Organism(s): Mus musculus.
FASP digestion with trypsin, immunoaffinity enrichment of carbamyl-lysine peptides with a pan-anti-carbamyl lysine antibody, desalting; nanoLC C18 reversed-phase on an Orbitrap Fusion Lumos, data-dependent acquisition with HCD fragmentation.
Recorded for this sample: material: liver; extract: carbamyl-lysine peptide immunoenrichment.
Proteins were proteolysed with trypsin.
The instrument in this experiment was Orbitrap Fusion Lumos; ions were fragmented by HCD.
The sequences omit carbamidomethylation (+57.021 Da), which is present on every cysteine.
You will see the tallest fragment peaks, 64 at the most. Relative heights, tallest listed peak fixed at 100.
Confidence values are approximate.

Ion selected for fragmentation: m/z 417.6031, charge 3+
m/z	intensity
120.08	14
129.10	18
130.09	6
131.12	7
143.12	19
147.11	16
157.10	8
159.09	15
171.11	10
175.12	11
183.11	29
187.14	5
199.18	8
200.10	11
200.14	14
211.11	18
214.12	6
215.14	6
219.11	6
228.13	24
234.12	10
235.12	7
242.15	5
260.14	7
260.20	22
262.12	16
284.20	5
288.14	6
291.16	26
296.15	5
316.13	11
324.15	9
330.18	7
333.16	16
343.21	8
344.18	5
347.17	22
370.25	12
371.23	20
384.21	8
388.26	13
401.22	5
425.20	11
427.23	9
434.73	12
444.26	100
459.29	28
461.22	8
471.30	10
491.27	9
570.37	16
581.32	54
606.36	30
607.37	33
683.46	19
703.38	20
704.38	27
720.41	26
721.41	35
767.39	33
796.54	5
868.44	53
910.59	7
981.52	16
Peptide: LQVNILVKPAR
Estimated confidence: fairly confident
Modified residues: none
Molecular formula: C57H103N17O14
Mass error: +0.3 ppm
Explained intensity: 8%
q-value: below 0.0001
Protein match: Platelet glycoprotein 4 (Cd36, Q08857)
Protein positions: 387-397
Measured neutral mass: 1249.787 Da
Order not shown by the fragments: L1-Q2, P9-A10
Assigned peaks:
120.08	14	?
129.10	18	?
130.09	6	?
131.12	7	?
143.12	19	?
147.11	16	?
157.10	8	?
159.09	15	?
171.11	10	?
175.12	11	y1
183.11	29	?
187.14	5	?
199.18	8	?
200.10	11	?
200.14	14	?
211.11	18	?
214.12	6	?
215.14	6	?
219.11	6	?
228.13	24	?
234.12	10	?
235.12	7	?
242.15	5	b2
260.14	7	?
260.20	22	?
262.12	16	?
284.20	5	?
288.14	6	?
291.16	26	?
296.15	5	?
316.13	11	?
324.15	9	?
330.18	7	?
333.16	16	?
343.21	8	y3
344.18	5	?
347.17	22	?
370.25	12	?
371.23	20	?
384.21	8	?
388.26	13	?
401.22	5	?
425.20	11	?
427.23	9	?
434.73	12	?
444.26	100	?
459.29	28	?
461.22	8	?
471.30	10	y4
491.27	9	?
570.37	16	y5
581.32	54	?
606.36	30	?
607.37	33	?
683.46	19	y6
703.38	20	?
704.38	27	?
720.41	26	?
721.41	35	?
767.39	33	?
796.54	5	y7
868.44	53	?
910.59	7	y8
981.52	16	?
Probable co-eluting peptide: VGIITWHPTAR, charge 3, m/z 417.57; its peaks: 157.10 b2, 444.26 y4, 581.32 y5, 767.39 y6, 868.44 y7, 981.52 y8